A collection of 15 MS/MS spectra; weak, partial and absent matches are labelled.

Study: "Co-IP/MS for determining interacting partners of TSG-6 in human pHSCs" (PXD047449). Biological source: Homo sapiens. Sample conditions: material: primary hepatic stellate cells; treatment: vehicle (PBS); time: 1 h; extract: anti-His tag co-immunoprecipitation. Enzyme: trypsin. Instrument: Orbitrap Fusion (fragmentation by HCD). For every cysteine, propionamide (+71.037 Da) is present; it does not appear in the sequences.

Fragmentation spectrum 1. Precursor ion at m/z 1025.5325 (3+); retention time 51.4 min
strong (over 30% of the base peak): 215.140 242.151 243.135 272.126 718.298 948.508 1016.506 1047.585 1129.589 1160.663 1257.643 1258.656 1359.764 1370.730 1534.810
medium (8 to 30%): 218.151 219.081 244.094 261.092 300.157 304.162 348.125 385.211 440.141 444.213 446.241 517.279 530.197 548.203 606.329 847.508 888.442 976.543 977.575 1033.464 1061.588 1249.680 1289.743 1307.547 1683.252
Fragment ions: 215.140: a2, 218.151: y2, 243.135: b2, 300.157: b3, 444.213: internal LSDQ, 517.279: internal LKM[+15.9949]Q, 606.329: y5, 718.298: b7, 847.508: y7, 976.543: y8, 1047.585: y9, 1160.663: y10, 1359.764: y12
Leading candidate: LEGDSTDLSDQIAELQAQIAELKM[+15.9949]QLAK, good
Theoretical neutral mass: 3073.5489 Da
Share of listed intensity explained: 38%
Protein match: Myosin-9 (MYH9, P35579)
Position in protein: 1053-1080
Organism: Homo sapiens
Measured neutral mass: 3073.576 Da
Order taken from the database: L1-E2, D4-D7, L8-Q16, A17-Q18, L22-K23, M24-L26, A27-K28

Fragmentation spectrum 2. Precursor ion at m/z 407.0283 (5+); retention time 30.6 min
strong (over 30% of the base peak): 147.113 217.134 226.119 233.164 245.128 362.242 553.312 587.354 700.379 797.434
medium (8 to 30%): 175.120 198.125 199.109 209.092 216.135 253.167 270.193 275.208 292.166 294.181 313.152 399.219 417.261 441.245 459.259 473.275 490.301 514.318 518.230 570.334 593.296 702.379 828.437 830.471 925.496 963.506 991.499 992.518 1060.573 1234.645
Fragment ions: 147.113: y1, 275.208: y2, 294.181: y5++, 313.152: internal PQS, 362.242: y3, 417.261: internal FIR, 441.245: internal PQSK, 473.275: y4-NH3, 490.301: y4, 514.318: internal PFIR, 570.334: y5-NH3, 587.354: y5, 702.379: y6, 830.471: y7
Leading candidate: IPFIRPADQYKDPQSKK, good
Theoretical neutral mass: 2030.0949 Da
Share of listed intensity explained: 37%
Protein match: Unconventional myosin-VI (MYO6, Q9UM54)
Position in protein: 1182-1198
Organism: Homo sapiens
Measured neutral mass: 2030.105 Da
Order taken from the database: I1-Y10

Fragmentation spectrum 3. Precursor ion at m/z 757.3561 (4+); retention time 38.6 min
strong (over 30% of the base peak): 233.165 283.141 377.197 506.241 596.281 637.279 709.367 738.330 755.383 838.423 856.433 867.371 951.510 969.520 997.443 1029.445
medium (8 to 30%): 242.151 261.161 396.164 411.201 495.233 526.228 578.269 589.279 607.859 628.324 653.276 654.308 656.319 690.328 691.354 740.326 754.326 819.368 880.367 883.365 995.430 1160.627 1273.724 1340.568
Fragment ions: 233.165: a2, 261.161: b2, 283.141: internal PGQ, 377.197: y3, 396.164: internal SNGH, 411.201: internal PGQQ, 506.241: y4, 526.228: internal PGQQD, 628.324: a6, 637.279: y5, 656.319: b6, 738.330: y6, 755.383: b7, 838.423: b8-H2O, 856.433: b8, 867.371: y7, 951.510: b9-H2O, 969.520: b9, 995.430: y8, 997.443: y17-CH4SO++, 1029.445: y17++, 1340.568: y11-CH4SO
Leading candidate: FLSNGHVTIPGQQDKDM[+15.9949]FQETMEAMR, good
Theoretical neutral mass: 3025.3732 Da
Share of listed intensity explained: 72%
Protein match: Myosin-9 (MYH9, P35579)
Position in protein: 302-327
Organism: Homo sapiens
Measured neutral mass: 3025.395 Da
Order taken from the database: F1-L2, S3-H6, P10-F18, A24-R26

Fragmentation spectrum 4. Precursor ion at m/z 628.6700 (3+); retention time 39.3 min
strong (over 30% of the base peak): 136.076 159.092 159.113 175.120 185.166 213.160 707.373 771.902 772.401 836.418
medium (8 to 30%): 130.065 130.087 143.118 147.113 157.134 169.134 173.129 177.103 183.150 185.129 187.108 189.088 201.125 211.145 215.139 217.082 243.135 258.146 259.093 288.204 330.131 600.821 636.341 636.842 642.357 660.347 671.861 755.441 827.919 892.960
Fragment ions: 175.120: y1, 185.166: a2, 213.160: b2, 215.139: internal LE-CO, 243.135: internal LE, 259.093: internal EE, 330.131: internal EEA, 600.821: y10++, 636.341: y11++, 636.842: y11++ M+1, 671.861: y12++, 707.373: y13++, 771.902: y14++, 772.401: y14++ M+1, 836.418: y15++, 892.960: y16++
Leading candidate: VLEEAAAAEEGLRELQR, firm
Theoretical neutral mass: 1882.9749 Da
Share of listed intensity explained: 52%
Protein match: Death-associated protein kinase 3 (DAPK3, O43293)
Position in protein: 328-344
Organism: Homo sapiens
Measured neutral mass: 1882.988 Da
Order taken from the database: A8-Q16

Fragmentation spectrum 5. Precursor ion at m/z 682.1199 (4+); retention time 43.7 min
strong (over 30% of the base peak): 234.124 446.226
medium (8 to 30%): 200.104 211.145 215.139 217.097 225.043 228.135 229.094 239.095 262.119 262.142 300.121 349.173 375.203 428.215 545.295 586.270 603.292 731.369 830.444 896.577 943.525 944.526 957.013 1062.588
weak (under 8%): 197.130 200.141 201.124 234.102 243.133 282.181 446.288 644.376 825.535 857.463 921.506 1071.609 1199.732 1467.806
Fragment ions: 197.130: internal VP, 200.104: internal AQ, 200.141: internal AK, 211.145: internal PL, 228.135: internal IN, 229.094: internal NN, 234.124: a2, 262.119: b2, 262.142: y2, 282.181: internal PLA, 300.121: internal PSD, 349.173: y3, 375.203: b3, 428.215: y4-H2O, 446.226: y4, 545.295: y5, 586.270: b5-NH3, 603.292: b5, 731.369: y6, 830.444: y7, 857.463: y15++, 921.506: y16++, 943.525: y8, 944.526: y8 M+1, 957.013: y17++, 1071.609: y9, 1199.732: y10
Leading candidate: NFINNPLAQADWAAKKLVWVPSDK, firm
Theoretical neutral mass: 2724.4388 Da
Share of listed intensity explained: 80%
Protein match: Myosin-9 (MYH9, P35579)
Position in protein: 15-38
Organism: Homo sapiens
Measured neutral mass: 2724.450 Da
Order taken from the database: N1-F2, P6-L7, A10-A14, D23-K24

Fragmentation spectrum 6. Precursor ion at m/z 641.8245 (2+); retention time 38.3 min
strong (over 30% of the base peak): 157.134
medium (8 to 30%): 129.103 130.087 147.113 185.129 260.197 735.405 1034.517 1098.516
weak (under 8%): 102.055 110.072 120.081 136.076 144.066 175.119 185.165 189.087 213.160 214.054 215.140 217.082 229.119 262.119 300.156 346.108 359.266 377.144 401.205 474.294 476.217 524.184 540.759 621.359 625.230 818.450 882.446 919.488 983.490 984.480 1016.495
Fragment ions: 120.081: imm. F, 129.103: y1-H2O, 130.087: y1-NH3, 147.113: y1, 157.134: a2, 185.129: b2, 185.165: internal VI-CO, 189.087: internal DT-CO, 213.160: internal VI, 217.082: internal DT, 229.119: internal LD, 260.197: y2, 262.119: internal NF, 300.156: b3, 359.266: y3, 377.144: internal NFD, 401.205: b4, 474.294: y4, 476.217: internal NFDV, 524.184: internal M[+15.9949]NFD, 540.759: y9-H2O++, 621.359: y5, 735.405: y6, 882.446: y7, 919.488: y8-CH4SO, 983.490: y8, 1034.517: y9-CH4SO, 1098.516: y9
Leading candidate: ALDTM[+15.9949]NFDVIK, firm
Theoretical neutral mass: 1281.6275 Da
Share of listed intensity explained: 89%
Measured neutral mass: 1281.634 Da
Order taken from the database: A1-L2

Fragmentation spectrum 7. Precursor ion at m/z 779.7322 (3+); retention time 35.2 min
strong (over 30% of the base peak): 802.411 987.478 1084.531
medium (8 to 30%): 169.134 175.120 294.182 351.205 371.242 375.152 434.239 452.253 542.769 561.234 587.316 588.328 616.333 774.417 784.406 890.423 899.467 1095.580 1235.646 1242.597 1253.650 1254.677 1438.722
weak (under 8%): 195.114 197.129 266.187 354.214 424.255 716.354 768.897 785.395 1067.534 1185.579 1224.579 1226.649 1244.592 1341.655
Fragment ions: 169.134: internal PV-CO, 175.120: y1, 195.114: internal PP, 197.129: internal PV, 294.182: internal PPV, 351.205: internal PPVG, 354.214: y3-NH3, 371.242: y3, 375.152: internal SSEA, 452.253: internal PPVGT, 542.769: y10++, 587.316: y5, 616.333: b6, 716.354: y6, 774.417: a7, 784.406: b7-H2O, 802.411: b7, 890.423: y8, 899.467: b8, 987.478: y9, 1084.531: y10, 1095.580: b10, 1185.579: y11, 1224.579: y12-H2O, 1235.646: b12-H2O, 1242.597: y12, 1253.650: b12, 1438.722: y14
Leading candidate: KISSEAWPPVGTPPSSESEPVR, firm
Theoretical neutral mass: 2336.1648 Da
Share of listed intensity explained: 85%
Protein match: Hematopoietic lineage cell-specific protein (HCLS1, P14317)
Position in protein: 297-318
Organism: Homo sapiens
Measured neutral mass: 2336.175 Da
Order taken from the database: K1-A6, P9-V10, S18-E19, P20-V21

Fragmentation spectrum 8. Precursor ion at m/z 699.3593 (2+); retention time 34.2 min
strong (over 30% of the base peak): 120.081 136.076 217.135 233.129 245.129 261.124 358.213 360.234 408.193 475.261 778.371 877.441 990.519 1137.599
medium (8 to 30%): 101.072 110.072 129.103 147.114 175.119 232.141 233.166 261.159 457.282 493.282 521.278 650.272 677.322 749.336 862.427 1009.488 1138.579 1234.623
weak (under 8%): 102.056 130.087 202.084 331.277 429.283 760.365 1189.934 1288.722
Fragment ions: 120.081: imm. F, 129.103: y1-H2O, 130.087: y1-NH3, 136.076: imm. Y, 147.114: y1, 217.135: internal PF-CO, 233.129: a2, 233.166: internal FI-CO, 245.129: internal PF, 261.124: b2, 261.159: internal FI, 358.213: internal PFI, 360.234: y3, 408.193: b3, 457.282: internal PFIV, 475.261: y4, 493.282: a4, 521.278: b4, 677.322: y6, 760.365: y7-H2O, 778.371: y7, 877.441: y8, 990.519: y9, 1137.599: y10, 1234.623: y11
Leading candidate: YPFIVTSDDGRK, firm
Theoretical neutral mass: 1396.6987 Da
Share of listed intensity explained: 85%
Protein match: 5'-nucleotidase (NT5E, P21589)
Position in protein: 263-274
Organism: Homo sapiens
Measured neutral mass: 1396.704 Da
Order taken from the database: S7-D8, G10-R11

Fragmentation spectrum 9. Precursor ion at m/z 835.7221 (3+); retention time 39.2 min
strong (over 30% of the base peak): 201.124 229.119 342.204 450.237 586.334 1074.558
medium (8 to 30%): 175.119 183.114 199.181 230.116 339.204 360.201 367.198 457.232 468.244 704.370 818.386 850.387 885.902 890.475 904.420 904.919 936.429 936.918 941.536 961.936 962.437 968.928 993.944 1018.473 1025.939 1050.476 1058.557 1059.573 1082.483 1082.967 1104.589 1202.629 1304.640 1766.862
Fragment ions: 175.119: y1, 201.124: a2, 229.119: b2, 230.116: internal TAG, 342.204: b3, 457.232: internal DILD, 993.944: y17-CH4SO++, 1025.939: y17++, 1050.476: y18-CH4SO++, 1082.483: y18++
Leading candidate: LDILDTAGQEEFGAM[+15.9949]REQYM[+15.9949]R, tentative
Measured neutral mass: 2504.144 Da

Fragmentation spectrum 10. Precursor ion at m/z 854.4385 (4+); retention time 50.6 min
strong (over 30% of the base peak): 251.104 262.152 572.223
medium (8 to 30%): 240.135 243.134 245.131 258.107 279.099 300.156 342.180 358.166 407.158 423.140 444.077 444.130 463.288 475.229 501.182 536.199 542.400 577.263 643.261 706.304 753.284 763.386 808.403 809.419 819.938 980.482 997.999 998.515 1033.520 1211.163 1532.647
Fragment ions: 243.134: internal EL, 245.131: internal LM, 251.104: a2, 258.107: internal QE, 262.152: y2, 279.099: b2, 300.156: internal ALD, 407.158: b3, 536.199: b4, 577.263: y5, 706.304: y6, 997.999: y17++, 1033.520: y9
Leading candidate: DYQELMNTKLALDLEIATYRTLLEGEESR, good
Theoretical neutral mass: 3413.7025 Da
Share of listed intensity explained: 51%
Protein match: Keratin, type II cytoskeletal 1 (KRT1, P04264)
Position in protein: 464-492
Organism: Homo sapiens
Measured neutral mass: 3413.725 Da
Order taken from the database: D1-Y2, L5-L12, D13-R20, T21-L23, G25-E27, S28-R29

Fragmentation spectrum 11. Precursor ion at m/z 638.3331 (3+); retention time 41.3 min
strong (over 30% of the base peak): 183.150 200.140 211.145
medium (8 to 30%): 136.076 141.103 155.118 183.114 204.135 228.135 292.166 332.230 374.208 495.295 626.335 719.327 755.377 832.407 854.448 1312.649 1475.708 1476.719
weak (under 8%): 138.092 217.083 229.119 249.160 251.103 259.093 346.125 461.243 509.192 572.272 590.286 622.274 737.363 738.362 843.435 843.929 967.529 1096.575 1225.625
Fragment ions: 136.076: imm. Y, 183.150: internal LP-CO, 200.140: a2, 204.135: y2, 211.145: internal LP, 217.083: internal SE, 228.135: b2, 229.119: internal VE, 251.103: internal YS, 259.093: internal EE, 292.166: internal YK, 332.230: y3, 346.125: internal SEE, 374.208: internal PIY, 461.243: internal PIYS, 495.295: y4, 509.192: internal YSEE, 590.286: internal PIYSE, 626.335: y5, 719.327: internal PIYSEE, 737.363: y6-H2O, 738.362: y12++, 755.377: y6, 843.435: y14++, 843.929: y14++ M+1, 854.448: y7, 967.529: y8, 1096.575: y9, 1225.625: y10, 1312.649: y11, 1475.708: y12, 1476.719: y12 M+1
Leading candidate: NLPIYSEEIVEMYKGK, firm
Theoretical neutral mass: 1911.9652 Da
Share of listed intensity explained: 85%
Protein match: Myosin-9 (MYH9, P35579)
Position in protein: 126-141
Organism: Homo sapiens
Measured neutral mass: 1911.977 Da
Order taken from the database: N1-L2, P3-I4, G15-K16

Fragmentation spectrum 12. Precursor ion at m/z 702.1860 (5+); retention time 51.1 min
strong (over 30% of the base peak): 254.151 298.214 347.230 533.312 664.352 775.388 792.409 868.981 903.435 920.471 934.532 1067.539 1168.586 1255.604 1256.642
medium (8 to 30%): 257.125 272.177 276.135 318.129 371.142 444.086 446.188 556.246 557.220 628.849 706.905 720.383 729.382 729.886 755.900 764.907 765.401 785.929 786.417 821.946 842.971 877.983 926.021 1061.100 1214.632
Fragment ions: 257.125: internal QQ, 276.135: internal FQ, 298.214: b3, 318.129: internal MW, 347.230: y3, 446.188: internal QMW, 533.312: y4, 664.352: y5, 775.388: y6-NH3, 792.409: y6, 868.981: b16-H2O++, 877.983: b16++, 903.435: y7-NH3, 920.471: y7, 926.021: b17-NH3++, 934.532: b17++, 1061.100: b20-H2O++, 1067.539: y8, 1168.586: y9
Leading candidate: IIAPPERKYSVWIGGSILASLSTFQQMWISK, good
Theoretical neutral mass: 3505.8796 Da
Share of listed intensity explained: 60%
Measured neutral mass: 3505.894 Da
Order taken from the database: I1-A3, P4-S16, L18-S22, I29-K31

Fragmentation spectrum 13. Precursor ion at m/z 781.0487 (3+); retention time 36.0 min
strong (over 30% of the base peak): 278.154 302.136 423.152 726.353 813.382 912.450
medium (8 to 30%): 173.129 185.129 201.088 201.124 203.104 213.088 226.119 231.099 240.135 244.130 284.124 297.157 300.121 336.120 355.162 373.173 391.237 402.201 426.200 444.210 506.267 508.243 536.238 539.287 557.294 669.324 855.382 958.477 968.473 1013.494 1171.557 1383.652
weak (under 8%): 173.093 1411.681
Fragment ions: 173.093: internal AT, 173.129: internal TV-CO, 185.129: internal AL, 201.088: internal EA, 201.124: internal TV, 203.104: internal TE-CO, 213.088: internal PD, 226.119: b3-H2O, 231.099: internal TE, 244.130: b3, 278.154: y2, 284.124: internal ATE-H2O, 300.121: internal SPD, 302.136: internal ATE, 336.120: internal GYD, 355.162: b4-H2O, 373.173: b4, 391.237: y3, 402.201: internal GEKS, 423.152: internal SGYD, 426.200: b5-H2O, 444.210: b5, 506.267: y4, 539.287: b6-H2O, 557.294: b6, 669.324: y5, 726.353: y6, 813.382: y7, 912.450: y8, 958.477: b10, 1013.494: y9, 1171.557: y11, 1383.652: y13, 1411.681: b15-H2O
Leading candidate: AATEALGEKSPDSATVSGYDIMK, firm
Theoretical neutral mass: 2340.1155 Da
Share of listed intensity explained: 92%
Protein match: Myosin phosphatase Rho-interacting protein (MPRIP, Q6WCQ1)
Position in protein: 968-990
Organism: Homo sapiens
Measured neutral mass: 2340.124 Da
Order taken from the database: A1-T3, G7-S10, P11-D12, S13-A14, M22-K23

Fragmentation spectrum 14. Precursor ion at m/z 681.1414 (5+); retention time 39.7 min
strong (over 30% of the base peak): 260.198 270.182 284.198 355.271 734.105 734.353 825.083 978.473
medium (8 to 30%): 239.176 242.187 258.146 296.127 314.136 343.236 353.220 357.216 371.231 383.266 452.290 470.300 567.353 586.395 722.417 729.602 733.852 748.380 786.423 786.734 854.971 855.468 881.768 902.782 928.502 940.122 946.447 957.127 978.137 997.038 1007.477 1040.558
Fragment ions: 242.187: y2-H2O, 260.198: y2, 270.182: internal GLV, 284.198: b3, 296.127: internal SPE-H2O, 314.136: internal SPE, 355.271: a4, 357.216: internal GLVS, 383.266: b4, 452.290: b5-H2O, 470.300: b5, 567.353: b6, 586.395: y5, 854.971: y14++, 855.468: y14++ M+1, 902.782: y22+++, 928.502: y15++, 978.137: y24+++, 978.473: y24+++ M+1, 997.038: y16++, 1040.558: y17++
Leading candidate: LGLVSPESM[+15.9949]DNYSHFHELRVTEEEINVLK, good
Theoretical neutral mass: 3400.6609 Da
Share of listed intensity explained: 60%
Protein match: Ankycorbin (RAI14, Q9P0K7)
Position in protein: 508-536
Organism: Homo sapiens
Measured neutral mass: 3400.671 Da
Order taken from the database: L1-L3, S8-Y12, H16-E24, I25-V27, L28-K29

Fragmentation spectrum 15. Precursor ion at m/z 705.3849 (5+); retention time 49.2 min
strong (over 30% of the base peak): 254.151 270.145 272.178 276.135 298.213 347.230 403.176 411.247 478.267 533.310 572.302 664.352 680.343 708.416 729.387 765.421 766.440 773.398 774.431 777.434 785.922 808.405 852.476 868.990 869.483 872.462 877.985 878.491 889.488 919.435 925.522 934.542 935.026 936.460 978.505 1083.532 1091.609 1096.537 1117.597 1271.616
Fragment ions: 276.135: internal FQ, 298.213: b3, 347.230: y3, 478.267: internal KYSV, 533.310: y4, 680.343: y5, 808.405: y6, 872.462: y7-CH4SO, 877.985: b16++, 878.491: b16++ M+1, 919.435: y7-NH3, 925.522: b17-H2O++, 936.460: y7, 1083.532: y8, 1271.616: y10
Leading candidate: IIAPPERKYSVWIGGSILASLSTFQQM[+15.9949]WISK, good
Theoretical neutral mass: 3521.8745 Da
Share of listed intensity explained: 40%
Measured neutral mass: 3521.888 Da
Order taken from the database: I1-A3, P4-S16, I17-L21, S22-T23, I29-K31